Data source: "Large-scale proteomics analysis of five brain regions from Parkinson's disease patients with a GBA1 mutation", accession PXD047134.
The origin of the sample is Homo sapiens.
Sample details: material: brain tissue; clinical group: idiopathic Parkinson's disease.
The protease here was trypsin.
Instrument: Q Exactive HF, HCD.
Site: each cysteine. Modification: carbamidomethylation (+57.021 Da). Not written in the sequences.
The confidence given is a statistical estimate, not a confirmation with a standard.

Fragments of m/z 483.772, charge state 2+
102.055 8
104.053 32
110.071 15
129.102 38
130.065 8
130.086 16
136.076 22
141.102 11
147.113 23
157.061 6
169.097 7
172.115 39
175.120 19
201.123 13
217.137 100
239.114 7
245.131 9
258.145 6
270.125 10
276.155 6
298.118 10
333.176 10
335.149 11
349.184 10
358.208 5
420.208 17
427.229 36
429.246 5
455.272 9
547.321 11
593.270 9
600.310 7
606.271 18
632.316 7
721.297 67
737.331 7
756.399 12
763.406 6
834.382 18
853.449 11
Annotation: 129.102: y1-18, 130.086: y1-17, 147.113: y1, 358.208: y4, 427.229: y9(2+), 429.246: y5, 756.399: y8, 763.406: b8, 853.449: y9
Top hit: IPAQQAGPGK
Reliability: very high, 99%
Other candidates: none close
Modified residues: none
Elemental formula: C42H71N13O13
Calculated monoisotopic mass: 965.5294 Da
Explained intensity: 22%
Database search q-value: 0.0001
Protein: Protein piccolo (PCLO, Q9Y6V0)
Likely interfering peptide: MIDGESGEK [z=2] - 245.131: b2, 276.155: y2, 333.176: y3, 420.208: y4, 606.271: y6, 721.297: y7, 834.382: y8